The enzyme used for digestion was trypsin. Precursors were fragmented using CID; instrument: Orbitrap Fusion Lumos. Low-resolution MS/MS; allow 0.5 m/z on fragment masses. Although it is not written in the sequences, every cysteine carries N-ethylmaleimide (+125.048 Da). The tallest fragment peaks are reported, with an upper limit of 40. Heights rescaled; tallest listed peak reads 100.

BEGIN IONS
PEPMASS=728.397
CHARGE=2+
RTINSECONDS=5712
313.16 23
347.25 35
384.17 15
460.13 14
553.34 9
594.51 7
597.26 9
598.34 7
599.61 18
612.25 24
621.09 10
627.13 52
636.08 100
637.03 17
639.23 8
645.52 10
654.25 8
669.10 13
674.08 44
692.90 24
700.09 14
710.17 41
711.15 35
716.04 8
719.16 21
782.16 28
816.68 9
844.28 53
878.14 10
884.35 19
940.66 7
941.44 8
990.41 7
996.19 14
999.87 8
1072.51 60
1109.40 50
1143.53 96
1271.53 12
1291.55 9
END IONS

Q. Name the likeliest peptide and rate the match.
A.
1) ALQACGIDVISIK [99%]

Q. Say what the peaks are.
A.
636.08	y11^2
1143.53	y10
1072.51	y9
844.28	y8
1109.40	b10
674.08	y6
347.25	y3
782.16	b7
692.90	y12^2
612.25	b5
313.16	b3
719.16	prec-H2O^2
384.17	b4
996.19	b9
460.13	y4
669.10	b6
1271.53	y11
1291.55	b12-H2O